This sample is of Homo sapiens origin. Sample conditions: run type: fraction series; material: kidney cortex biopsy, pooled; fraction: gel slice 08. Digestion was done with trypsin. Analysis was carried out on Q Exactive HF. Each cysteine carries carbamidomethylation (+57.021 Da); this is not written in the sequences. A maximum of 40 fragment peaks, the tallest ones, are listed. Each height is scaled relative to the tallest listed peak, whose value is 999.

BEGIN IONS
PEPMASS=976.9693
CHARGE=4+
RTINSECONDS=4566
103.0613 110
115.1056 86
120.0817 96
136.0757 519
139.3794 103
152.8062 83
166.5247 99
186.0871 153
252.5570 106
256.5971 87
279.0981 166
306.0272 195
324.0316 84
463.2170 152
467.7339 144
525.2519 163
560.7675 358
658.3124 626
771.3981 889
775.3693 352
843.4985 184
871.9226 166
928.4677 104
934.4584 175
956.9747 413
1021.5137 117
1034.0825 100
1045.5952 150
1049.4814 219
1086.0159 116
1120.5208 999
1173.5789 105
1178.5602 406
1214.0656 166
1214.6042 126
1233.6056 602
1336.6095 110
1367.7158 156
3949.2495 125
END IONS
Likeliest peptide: REDSVALYDAIMNAGQEEGIDNFGTYAMNALRLEK
Estimated confidence: good, 90%
Elemental formula: C167H262N46O58S2 | Calculated mass: 3903.8408 Da | Explained intensity: 83% | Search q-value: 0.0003 | Source protein: Dimethylglycine dehydrogenase, mitochondrial (DMGDH, Q9UI17) | Taxon: Homo sapiens | Order taken from the database: R1-A6, M12-N13, G15-Q16, D21-Y26, A27-M28, N29-K35
Matched peaks:
120.0817  immonium F
136.0757  immonium Y
186.0871  NA internal
279.0981  YD internal
463.2170  ALYD internal
467.7339  b8++
525.2519  b9++
560.7675  b10++
658.3124  b6
771.3981  b7
775.3693  b14++
843.4985  y7
871.9226  y15++
928.4677  y16++
934.4584  b8
956.9747  y17++
1021.5137  y18++
1045.5952  y9
1049.4814  b9
1086.0159  y19++
1120.5208  b10
1178.5602  y21++
1214.0656  y22++
1233.6056  b11
1336.6095  y24++